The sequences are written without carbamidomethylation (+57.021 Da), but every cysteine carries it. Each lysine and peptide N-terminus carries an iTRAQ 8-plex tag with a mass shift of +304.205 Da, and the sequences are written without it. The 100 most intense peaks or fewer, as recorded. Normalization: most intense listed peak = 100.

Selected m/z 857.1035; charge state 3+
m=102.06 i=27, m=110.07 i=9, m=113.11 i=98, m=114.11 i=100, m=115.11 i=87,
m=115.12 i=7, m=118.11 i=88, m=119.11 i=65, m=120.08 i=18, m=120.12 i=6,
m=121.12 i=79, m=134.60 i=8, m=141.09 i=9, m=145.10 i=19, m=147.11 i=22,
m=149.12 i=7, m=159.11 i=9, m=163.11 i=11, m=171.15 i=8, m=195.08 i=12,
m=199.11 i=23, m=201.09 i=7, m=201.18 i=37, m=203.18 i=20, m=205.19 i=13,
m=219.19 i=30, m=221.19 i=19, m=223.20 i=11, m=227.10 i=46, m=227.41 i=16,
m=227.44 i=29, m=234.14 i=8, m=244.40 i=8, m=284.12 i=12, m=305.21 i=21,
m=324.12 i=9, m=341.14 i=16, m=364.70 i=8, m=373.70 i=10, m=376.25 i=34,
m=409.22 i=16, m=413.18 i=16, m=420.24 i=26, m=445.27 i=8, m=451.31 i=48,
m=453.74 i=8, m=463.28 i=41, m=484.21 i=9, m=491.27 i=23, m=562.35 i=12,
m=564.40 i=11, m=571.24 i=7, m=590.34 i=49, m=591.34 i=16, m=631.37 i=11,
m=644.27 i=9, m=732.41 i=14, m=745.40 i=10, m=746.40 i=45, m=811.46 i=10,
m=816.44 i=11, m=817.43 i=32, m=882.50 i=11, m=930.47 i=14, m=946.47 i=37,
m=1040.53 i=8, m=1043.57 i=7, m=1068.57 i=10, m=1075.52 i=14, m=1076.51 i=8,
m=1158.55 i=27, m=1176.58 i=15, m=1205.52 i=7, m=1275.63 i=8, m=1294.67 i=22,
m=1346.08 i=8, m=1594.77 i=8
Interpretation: ASPADAEETVPEWASCLK
Posterior probability: 99%
PTMs: only the fixed ones; Formula: C98[13C]14H177N27[15N]2O37S; Cleavages seen: 13 of 17; Observed mass: 2568.289 Da; Stretches of unproven order: P3-A4, T9-V10, P11-E12, S15-C16
Explained peaks: immonium E (102.06); reporter ion (113.11); reporter ion (114.11); reporter ion (115.11); reporter ion (115.12); reporter ion (118.11); reporter ion (119.11); reporter ion (120.12); reporter ion (121.12); internal PAD (284.12); whole tag (305.21); b1 (376.25); internal PEW (413.18); b2-H2O (445.27); y1 (451.31); b2 (463.28); y2 (564.40); b4 (631.37); b5 (746.40); y4 (811.46); b6 (817.43); y5 (882.50); b7 (946.47); y6 (1068.57); b8 (1075.52); b9-H2O (1158.55); b10 (1275.63); y8 (1294.67)

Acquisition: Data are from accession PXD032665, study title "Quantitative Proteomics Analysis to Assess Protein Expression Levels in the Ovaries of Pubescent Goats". Sample species: Capra hircus. Cleaved with trypsin. Measured on Q Exactive HF.